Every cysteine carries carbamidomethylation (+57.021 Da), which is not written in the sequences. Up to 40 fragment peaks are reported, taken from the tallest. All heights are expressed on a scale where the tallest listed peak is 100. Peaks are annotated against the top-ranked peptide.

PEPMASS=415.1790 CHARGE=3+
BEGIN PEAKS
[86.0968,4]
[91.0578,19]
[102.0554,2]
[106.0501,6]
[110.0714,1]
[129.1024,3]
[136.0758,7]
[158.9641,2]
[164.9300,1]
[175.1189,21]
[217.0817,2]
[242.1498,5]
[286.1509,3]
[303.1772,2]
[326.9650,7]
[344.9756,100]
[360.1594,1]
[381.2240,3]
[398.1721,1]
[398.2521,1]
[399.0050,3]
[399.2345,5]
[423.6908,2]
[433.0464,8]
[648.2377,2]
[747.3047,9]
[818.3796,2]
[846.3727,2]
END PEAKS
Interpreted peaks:
- 106.0501: y1+ +S
- 747.3047: b6+
- 846.3727: b7+ +V
- 423.6908: b7++
- 217.0817: y2-H2O+
- 818.3796: a7+
- 102.0554: imm(E)
- 110.0714: imm(H)
- 136.0758: imm(Y)
Ranking:
1) VDEHEHVYES (strong)
Modifications: none
Calculated mass: 1242.5153 Da
Mass error: -0.1 ppm
Matched intensity: 15%
Bonds covered: 3 of 9
Organism: Candidatus Nitrosocaldus
Observed mass: 1242.515 Da
Order not fixed by the main ion series: V1-H6, Y8-E9

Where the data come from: The specimen is from Candidatus Nitrosocaldus cavascurensis. Membranes isolated by ultracentrifugation, solubilized with DDM, separated on 3-12% blue-native PAGE; bands excised, reduced, alkylated, trypsin digested, StageTip desalted; nanoLC (UltiMate 3000) Q Exactive HF-X, HCD, label-free. Recorded for this sample: material: cell membrane fraction; medium: freshwater medium with 1 mM ammonium chloride and 1 mM pyruvate; setting: bioreactor batch culture at 68 °C, pH 7.0; extract: n-dodecyl-beta-D-maltoside solubilized membrane proteins, blue-native PAGE gel bands. The protease used was trypsin. Charge deconvolution was applied to those fragments whose charge was readable.